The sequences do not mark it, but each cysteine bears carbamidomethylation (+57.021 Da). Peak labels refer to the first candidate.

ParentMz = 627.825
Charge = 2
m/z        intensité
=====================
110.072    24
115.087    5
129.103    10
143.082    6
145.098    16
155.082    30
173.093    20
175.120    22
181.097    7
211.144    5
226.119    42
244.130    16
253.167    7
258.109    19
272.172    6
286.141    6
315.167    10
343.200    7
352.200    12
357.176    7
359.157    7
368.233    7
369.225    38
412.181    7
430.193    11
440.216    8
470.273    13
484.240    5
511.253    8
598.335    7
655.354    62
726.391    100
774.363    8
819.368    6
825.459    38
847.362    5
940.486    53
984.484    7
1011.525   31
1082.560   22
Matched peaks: 115.087 [int. AA-CO] | 143.082 [int. AA] | 145.098 [a(2)] | 155.082 [b(2)-H2O] | 173.093 [b(2)] | 175.120 [y(1)] | 226.119 [b(3)-H2O] | 244.130 [b(3)] | 258.109 [int. AAD] | 272.172 [y(2)] | 286.141 [int. ADV] | 315.167 [b(4)] | 352.200 [y(3)-NH3] | 357.176 [int. AADV] | 359.157 [int. TAAD] | 369.225 [y(3)] | 412.181 [b(5)-H2O] | 430.193 [b(5)] | 470.273 [y(4)] | 511.253 [b(6)-H2O] | 598.335 [y(5)] | 655.354 [y(6)] | 726.391 [y(7)] | 825.459 [y(8)] | 940.486 [y(9)] | 1011.525 [y(10)] | 1082.560 [y(11)]
Matches:
1. ATAADVAGQTPPR (confidence 0.99)
Modifications: none
Chemical formula: C52H87N17O19
Calculated mass: 1253.6364 Da
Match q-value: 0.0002
Protein's organism: Streptomyces rimosus
Measured neutral mass: 1253.635 Da
Order not fixed by the main ion series: A1-T2

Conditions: The sample derives from Streptomyces rimosus subsp. rimosus. Recorded for this sample: material: cells. Protease used: trypsin. Acquisition was done on Q Exactive HF. Processing: isotope clusters collapsed and converted to charge 1; other peaks left as measured.